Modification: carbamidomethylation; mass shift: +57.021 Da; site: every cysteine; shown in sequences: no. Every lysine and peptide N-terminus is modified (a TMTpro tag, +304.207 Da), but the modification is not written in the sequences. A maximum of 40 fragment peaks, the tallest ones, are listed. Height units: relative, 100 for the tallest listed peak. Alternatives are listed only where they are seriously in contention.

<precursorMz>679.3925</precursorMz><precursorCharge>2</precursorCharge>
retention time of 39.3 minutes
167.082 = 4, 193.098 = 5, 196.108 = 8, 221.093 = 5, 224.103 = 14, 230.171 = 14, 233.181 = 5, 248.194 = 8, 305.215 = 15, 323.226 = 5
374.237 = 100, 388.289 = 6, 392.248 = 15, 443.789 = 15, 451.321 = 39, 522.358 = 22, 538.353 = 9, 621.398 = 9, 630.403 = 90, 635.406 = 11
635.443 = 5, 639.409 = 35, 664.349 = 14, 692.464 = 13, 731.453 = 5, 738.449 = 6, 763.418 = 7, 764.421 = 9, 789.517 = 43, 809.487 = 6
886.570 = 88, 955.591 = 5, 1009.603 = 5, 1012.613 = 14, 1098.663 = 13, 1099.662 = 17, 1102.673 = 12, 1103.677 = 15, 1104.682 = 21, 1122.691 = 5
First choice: S(ph)PPGLAK - 99%
Formula: C46[13C]14H103N10[15N]4O18P; Precursor mass error: +3.0 ppm; Intensity explained: 46%; Neutral mass: 1356.770 Da; Order not shown by the fragments: none
Peak identities:
305.215 whole tag
443.789 y6 2+
451.321 y1
522.358 y2
630.403 p-H3PO4 2+
635.443 y3
692.464 y4
738.449 b5-H3PO4
789.517 y5
809.487 b6-H3PO4
886.570 y6

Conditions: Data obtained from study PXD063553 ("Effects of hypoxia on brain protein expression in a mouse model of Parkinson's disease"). In terms of species, the sample is from Mus musculus. Sample conditions: strain: C57BL/6J; material: substantia nigra; extract: phosphopeptide enrichment (Fe-NTA); method: TMTpro multiplex, Orbitrap LC-MS/MS; mixed conditions: alpha-synuclein monomer or preformed fibril injection, normoxia (21% oxygen) or hypoxia (11% oxygen). The protease used was trypsin. Acquired with HCD fragmentation.